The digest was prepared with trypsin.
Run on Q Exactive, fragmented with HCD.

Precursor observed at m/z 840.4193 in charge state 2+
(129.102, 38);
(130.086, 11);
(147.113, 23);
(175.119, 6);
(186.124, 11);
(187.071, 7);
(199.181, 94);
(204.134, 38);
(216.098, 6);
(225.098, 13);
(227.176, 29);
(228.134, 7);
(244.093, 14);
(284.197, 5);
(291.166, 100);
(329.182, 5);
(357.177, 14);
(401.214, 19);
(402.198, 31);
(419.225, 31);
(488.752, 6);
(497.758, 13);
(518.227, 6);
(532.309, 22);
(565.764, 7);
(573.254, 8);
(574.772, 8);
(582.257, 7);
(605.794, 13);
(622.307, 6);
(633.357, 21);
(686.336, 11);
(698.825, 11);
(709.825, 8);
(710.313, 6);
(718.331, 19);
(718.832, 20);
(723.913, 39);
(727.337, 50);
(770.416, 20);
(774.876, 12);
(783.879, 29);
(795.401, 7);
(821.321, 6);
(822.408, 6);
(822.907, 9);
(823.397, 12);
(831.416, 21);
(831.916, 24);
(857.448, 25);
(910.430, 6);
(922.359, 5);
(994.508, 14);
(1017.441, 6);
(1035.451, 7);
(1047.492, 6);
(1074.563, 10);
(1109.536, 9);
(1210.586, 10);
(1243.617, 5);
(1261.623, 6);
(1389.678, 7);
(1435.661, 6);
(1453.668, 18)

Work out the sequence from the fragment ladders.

Precursor m/z 840.4193, charge 2+, neutral mass 1678.824 Da.

y series (read from the C-terminus; start 19.018, water plus a proton):
y1 147.113: +128.095 = K
y2 204.134: +57.021 = G
y3 291.166: +87.032 = S
y4 419.225: +128.059 = Q
y5 532.309: +113.084 = L/I
y6 633.357: +101.048 = T
y7 770.416: +137.059 = H
y8 857.448: +87.032 = S
y9 994.508: +137.060 = H
y10 1109.536: +115.028 = D
y11 1210.586: +101.050 = T
y 1453.668: +243.082 = possibly D + Q, or E + N, or G + W (order not shown)
Mass difference, last y ion to MH+: 226.16 = a mass that would fit L/I + L/I

b series, read from the N-terminus, beginning at a proton (1.007):
b2 227.176: +226.169 = a mass that would fit L/I + L/I
b3 284.197: +57.021 = G
b 686.336: +402.139 = a gap, not read here
b 823.397: +137.061 = H
b 910.430: +87.033 = S
b 1047.492: +137.062 = H
b 1261.623: +214.131 = possibly L/I + T (order not shown)
b 1389.678: +128.055 = Q
Between the last b ion and the whole peptide (MH+ - H2O): 272.14 = a gap, not read here

Across the two ladders, b 284.197 to the complement of y 1210.586: 186.06 = possibly A + D, or E + G (order not shown)

So far the sequence reads <gap 226.169>G<gap 186.06>TDHSHTLQSGK, with masses in place of the unread parts. L is written for L/I.

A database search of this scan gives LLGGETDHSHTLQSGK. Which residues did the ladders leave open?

The gap of 226.169 is LL, calculated 226.168.
The gap of 186.06 is GE, calculated 186.064.
Whole peptide: calculated 1678.827 Da, measured 1678.824.

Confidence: confident
Labelled peaks: 291.166 y3; 199.181 a2; 727.337 y14++; 204.134 y2; 129.102 y1-H2O; 402.198 y4-NH3; 419.225 y4; 783.879 y15++; 227.176 b2; 857.448 y8; 831.916 prec-NH3++; 147.113 y1; 532.309 y5; 633.357 y6; 831.416 prec-H2O++; 718.832 y14-H2O++ M+1; 770.416 y7; 401.214 y4-H2O; 718.331 y14-H2O++; 1453.668 y14; 994.508 y9; 244.093 internal-GGE; 357.177 internal-LGGE; 605.794 y11++; 497.758 y9++; 225.098 internal-HS; 774.876 y15-H2O++; 823.397 b8; 698.825 y13++; 186.124 y2-H2O; 686.336 b7; 130.086 y1-NH3; 1210.586 y11; 1109.536 y10; 574.772 b11++; 795.401 a8; 1389.678 b13; 187.071 internal-GE; 565.764 b11-H2O++; 228.134 internal-LGG; 910.430 b9; 488.752 y9-H2O++; 216.098 internal-QS; 622.307 b12-H2O++; 1435.661 y14-H2O; 1261.623 b12; 1047.492 b10; 1243.617 b12-H2O; 329.182 internal-LQS; 284.197 b3